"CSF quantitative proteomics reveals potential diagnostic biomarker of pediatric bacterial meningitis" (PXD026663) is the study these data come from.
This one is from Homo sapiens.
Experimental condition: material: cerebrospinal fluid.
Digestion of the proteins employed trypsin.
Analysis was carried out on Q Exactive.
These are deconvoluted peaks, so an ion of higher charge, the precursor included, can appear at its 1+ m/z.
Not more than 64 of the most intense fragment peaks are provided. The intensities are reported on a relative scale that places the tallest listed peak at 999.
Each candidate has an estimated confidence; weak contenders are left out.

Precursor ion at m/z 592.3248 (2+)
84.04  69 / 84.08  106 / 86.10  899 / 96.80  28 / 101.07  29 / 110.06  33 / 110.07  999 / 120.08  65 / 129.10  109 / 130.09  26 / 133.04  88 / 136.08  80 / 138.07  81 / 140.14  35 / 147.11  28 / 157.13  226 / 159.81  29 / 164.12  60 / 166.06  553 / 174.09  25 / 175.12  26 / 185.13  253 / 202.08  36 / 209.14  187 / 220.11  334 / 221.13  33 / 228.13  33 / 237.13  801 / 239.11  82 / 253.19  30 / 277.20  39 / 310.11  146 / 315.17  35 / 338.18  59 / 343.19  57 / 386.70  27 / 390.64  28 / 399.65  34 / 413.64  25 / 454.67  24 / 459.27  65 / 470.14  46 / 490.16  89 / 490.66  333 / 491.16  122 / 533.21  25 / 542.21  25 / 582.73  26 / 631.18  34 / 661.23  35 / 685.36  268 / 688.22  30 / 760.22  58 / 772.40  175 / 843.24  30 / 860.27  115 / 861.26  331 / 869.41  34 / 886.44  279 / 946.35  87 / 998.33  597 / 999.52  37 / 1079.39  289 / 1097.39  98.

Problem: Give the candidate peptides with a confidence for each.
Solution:
* ALINSPEGAVGR, probability 99%

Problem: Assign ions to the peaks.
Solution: 84.04 imm E-H2O, 86.10 imm L/I, 157.13 a2, 175.12 y1, 185.13 b2, 228.13 int GAV, 315.17 int INS, 343.19 y7++, 386.70 y8++, 459.27 y5, 685.36 y7, 772.40 y8, 869.41 y9-NH3, 886.44 y9, 999.52 y10

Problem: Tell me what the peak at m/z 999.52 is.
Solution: The ion y10 accounts for m/z 999.52: the last 10 residues (INSPEGAVGR), charge 1+.

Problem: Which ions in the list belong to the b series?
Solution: b2.

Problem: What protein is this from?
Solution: Deoxyribonuclease-2-alpha (DNASE2, O00115), residues 66 to 77.

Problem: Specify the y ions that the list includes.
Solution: y1, y5, y7, y8, y9 and y10.